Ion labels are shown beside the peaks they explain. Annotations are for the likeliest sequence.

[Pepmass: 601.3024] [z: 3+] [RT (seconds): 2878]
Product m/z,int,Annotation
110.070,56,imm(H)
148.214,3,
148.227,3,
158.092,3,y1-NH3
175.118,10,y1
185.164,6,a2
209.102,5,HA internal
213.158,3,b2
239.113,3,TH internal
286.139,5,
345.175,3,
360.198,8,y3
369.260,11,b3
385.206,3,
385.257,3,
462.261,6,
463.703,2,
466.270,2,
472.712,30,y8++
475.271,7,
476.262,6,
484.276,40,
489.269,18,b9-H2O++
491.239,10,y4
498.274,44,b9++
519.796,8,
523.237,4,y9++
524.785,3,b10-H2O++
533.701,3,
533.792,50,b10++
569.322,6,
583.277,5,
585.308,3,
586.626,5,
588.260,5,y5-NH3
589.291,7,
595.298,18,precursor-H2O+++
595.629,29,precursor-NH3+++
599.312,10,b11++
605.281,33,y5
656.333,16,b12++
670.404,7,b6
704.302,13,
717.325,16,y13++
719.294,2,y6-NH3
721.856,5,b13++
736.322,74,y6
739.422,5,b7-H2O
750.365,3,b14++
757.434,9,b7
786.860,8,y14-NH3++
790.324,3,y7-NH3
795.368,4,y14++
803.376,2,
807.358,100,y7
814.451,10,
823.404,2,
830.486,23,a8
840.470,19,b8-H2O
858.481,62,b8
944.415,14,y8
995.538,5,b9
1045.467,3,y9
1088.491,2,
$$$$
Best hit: LVRPGFSTHAMNMGQR
Reliability: secure, 99%
PTMs: none; Formula: C76H124N26O21S2; Mass error: -1.2 ppm; Intensity explained: 83%; Backbone bonds with an ion: 12 of 15; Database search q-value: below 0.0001; Precursor neutral mass: 1800.885 Da; Cleavage: one end was not made by the enzyme; Residues the ladder does not order: L1-V2, P4-F6

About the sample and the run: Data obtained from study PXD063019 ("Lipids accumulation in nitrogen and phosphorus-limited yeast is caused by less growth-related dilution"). Species in the dataset: Yarrowia lipolytica and Rhodotorula toruloides. The sample: strain: IFO0880; material: cells; method: label-free data-dependent acquisition, Orbitrap Fusion Lumos. enzyme=trypsin. MS2 fragmentation method: HCD.